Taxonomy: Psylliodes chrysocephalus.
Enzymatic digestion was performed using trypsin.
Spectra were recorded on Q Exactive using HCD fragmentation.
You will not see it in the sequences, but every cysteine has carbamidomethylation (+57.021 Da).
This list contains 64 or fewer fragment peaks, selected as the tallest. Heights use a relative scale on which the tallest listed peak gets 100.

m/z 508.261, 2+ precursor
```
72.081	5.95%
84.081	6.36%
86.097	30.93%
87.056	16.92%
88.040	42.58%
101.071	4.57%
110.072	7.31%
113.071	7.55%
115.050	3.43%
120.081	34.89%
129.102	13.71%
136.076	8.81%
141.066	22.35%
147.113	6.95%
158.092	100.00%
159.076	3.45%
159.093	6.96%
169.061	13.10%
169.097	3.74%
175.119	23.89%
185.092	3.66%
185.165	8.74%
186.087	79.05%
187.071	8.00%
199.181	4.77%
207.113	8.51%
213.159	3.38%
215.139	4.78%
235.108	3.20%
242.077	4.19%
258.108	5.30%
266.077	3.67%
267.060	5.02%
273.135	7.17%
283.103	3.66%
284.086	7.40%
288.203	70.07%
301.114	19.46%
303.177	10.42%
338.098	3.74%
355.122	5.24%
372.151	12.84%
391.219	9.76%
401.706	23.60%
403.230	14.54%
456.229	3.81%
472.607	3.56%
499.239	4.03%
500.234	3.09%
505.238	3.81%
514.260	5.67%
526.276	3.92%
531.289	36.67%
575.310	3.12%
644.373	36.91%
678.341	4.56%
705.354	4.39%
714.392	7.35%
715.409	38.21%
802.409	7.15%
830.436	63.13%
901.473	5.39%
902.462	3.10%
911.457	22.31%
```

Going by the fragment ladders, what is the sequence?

The precursor ion (m/z 508.261, charge 2+) has a neutral mass of 1014.507 Da.

Reading from the C-terminal end, the y series starts at water plus a proton (19.018):
y1 175.119: +156.101 = R
y2 288.203: +113.084 = L/I
y3 403.230: +115.027 = D
y4 531.289: +128.059 = Q
y5 644.373: +113.084 = L/I
y6 715.409: +71.036 = A
y7 830.436: +115.027 = D
y8 901.473: +71.037 = A
Final y -> MH+: 114.04 = N

We read the b series from the N-terminus, starting from a proton (1.007):
b2 186.087: +185.080 = possibly A + N, or G + Q (order not shown)
b3 301.114: +115.027 = D
b4 372.151: +71.037 = A

We match the spectrum to NADALQDIR, calculated mass 1014.509 Da. Caveat: nothing in these steps tells L from I.

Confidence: almost certain, 99%
Labelled peaks: a2 158.092; b2 186.087; y2 288.203; y7 830.436; immonium D 88.040; y6 715.409; y5 644.373; y4 531.289; immonium L/I 86.097; y1 175.119; b3 301.114; a1 87.056; y3 403.230; b2-NH3 169.061; b4 372.151; int(AD) 187.071; b3-NH3 284.086; y4-NH3 514.260; y8 901.473; int(ADA) 258.108; b4-NH3 355.122; immonium Q 101.071; b3-H2O 283.103; int(AD-CO) 159.076